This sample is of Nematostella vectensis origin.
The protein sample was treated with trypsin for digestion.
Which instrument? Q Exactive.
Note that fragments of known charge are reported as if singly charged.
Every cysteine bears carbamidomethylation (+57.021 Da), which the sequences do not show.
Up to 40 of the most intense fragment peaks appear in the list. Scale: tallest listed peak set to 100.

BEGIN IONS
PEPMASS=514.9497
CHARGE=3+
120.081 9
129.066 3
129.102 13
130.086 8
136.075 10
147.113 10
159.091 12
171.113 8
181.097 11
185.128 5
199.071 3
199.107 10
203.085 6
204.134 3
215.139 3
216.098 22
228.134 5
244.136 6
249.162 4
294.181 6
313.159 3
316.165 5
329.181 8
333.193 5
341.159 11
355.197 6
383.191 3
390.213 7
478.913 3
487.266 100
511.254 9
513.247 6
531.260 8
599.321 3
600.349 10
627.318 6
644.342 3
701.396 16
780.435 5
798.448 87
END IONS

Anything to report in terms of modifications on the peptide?
None to report.

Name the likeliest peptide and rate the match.
TNLAMLTPTIPGWK
Confidence: near certain, 99%
Next best: none in contention

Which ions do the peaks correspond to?
y1: 147.113
y2: 333.193
y3: 390.213
y4: 487.266
y4 2+: 244.136
y5: 600.349
y6: 701.396
y7: 798.448
b2: 216.098
b3: 329.181
b5: 531.260
b6: 644.342
y1-H2O: 129.102
y1-NH3: 130.086
y2-NH3: 316.165
y7-H2O: 780.435
y11-NH3 2+: 599.321
b2-NH3: 199.071
b4-NH3: 383.191
b5-H2O: 513.247
b6-NH3: 627.318
int(TP-CO): 171.113
int(TP-H2O): 181.097
int(LA): 185.128
int(TP): 199.107
int(AM): 203.085
int(LT): 215.139
int(NL): 228.134
int(PGW): 341.159
imm(W): 159.091

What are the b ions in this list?
b2, b3, b5 and b6.

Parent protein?
phosphoenolpyruvate carboxykinase (GTP) (NEMVEDRAFT_v1g166171, A7S417), residues 287 to 300 (other genes whose proteins hold it: 1).

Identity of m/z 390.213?
m/z 390.213 is assigned as y3, that is, the last 3 residues (GWK), charge 1+.